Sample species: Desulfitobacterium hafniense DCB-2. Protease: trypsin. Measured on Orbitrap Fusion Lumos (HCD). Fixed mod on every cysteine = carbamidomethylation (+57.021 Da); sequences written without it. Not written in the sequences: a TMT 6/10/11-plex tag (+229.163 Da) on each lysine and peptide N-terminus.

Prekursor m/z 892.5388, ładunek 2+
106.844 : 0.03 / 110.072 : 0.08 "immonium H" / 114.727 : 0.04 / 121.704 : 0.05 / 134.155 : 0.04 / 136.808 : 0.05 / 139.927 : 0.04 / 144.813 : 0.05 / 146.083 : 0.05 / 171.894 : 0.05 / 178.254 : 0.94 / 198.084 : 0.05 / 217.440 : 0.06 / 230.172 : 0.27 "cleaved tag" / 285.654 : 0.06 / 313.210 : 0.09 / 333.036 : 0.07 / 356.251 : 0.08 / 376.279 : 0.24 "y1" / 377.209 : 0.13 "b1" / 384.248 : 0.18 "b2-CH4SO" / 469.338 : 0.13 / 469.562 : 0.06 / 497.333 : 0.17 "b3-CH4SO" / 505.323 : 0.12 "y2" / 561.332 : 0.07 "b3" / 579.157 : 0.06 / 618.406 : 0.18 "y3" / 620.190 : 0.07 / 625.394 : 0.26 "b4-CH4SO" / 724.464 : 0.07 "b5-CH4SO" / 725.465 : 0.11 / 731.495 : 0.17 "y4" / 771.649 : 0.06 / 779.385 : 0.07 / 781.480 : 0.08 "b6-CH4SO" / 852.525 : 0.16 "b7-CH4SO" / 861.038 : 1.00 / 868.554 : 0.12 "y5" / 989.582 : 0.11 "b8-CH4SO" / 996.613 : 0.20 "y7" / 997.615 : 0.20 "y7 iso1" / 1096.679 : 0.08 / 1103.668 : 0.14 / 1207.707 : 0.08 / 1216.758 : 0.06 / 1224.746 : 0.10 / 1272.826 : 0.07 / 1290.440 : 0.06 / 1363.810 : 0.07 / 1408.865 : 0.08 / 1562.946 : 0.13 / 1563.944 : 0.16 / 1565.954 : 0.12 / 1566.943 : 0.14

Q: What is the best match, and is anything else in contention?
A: {"M[Oxidation]AIQVGAHLLEK": "confident, 99%"}